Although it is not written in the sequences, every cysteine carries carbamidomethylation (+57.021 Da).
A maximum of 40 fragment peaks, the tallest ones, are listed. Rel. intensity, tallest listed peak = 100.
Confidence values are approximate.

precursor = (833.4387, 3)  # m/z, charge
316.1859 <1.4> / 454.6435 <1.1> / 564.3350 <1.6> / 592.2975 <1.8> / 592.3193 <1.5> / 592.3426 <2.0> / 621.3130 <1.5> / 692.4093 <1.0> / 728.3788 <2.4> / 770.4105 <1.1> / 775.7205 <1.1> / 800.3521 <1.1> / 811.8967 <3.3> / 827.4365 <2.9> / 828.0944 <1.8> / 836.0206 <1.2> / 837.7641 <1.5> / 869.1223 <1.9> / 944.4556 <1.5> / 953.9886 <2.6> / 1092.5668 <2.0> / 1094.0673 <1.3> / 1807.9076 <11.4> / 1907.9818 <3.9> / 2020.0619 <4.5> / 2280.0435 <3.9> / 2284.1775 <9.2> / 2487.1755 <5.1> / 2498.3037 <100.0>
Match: TLTYLVGKPGLDGHSNGAEQIATR (high)
Theoretical neutral mass: 2497.2925 Da
Precursor error: +0.7 ppm
Explained intensity: 81%
Cleavages seen: 9 of 23
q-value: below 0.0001
Source protein: Methylmalonyl-CoA mutase MeaA-like protein (CCNA_03177, A0A0H3CCK3)
Residues: 528-551
Protein's organism: Caulobacter vibrioides
Observed mass: 2497.294 Da
Order taken from the database: T1-L2, G7-K8, P9-G13, H14-S15, G17-R24
Annotated peaks:
316.1859 <1.4> = b3 / 454.6435 <1.1> = ? / 564.3350 <1.6> = ? / 592.2975 <1.8> = y11²⁺ / 592.3193 <1.5> = ? / 592.3426 <2.0> = b5 / 621.3130 <1.5> = ? / 692.4093 <1.0> = ? / 728.3788 <2.4> = y21³⁺ / 770.4105 <1.1> = b15²⁺ / 775.7205 <1.1> = ? / 800.3521 <1.1> = ? / 811.8967 <3.3> = y16²⁺ / 827.4365 <2.9> = b16²⁺ / 828.0944 <1.8> = ? / 836.0206 <1.2> = ? / 837.7641 <1.5> = ? / 869.1223 <1.9> = ? / 944.4556 <1.5> = ? / 953.9886 <2.6> = y19²⁺ / 1092.5668 <2.0> = ? / 1094.0673 <1.3> = ? / 1807.9076 <11.4> = y18 / 1907.9818 <3.9> = ? / 2020.0619 <4.5> = y20 / 2280.0435 <3.9> = ? / 2284.1775 <9.2> = y22 / 2487.1755 <5.1> = ? / 2498.3037 <100.0> = prec

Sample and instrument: The sample derives from Caulobacter vibrioides NA1000. Recorded for this sample: strain: NA1000; material: whole cells. The peptides result from digestion with trypsin. Analysis was carried out on timsTOF Pro.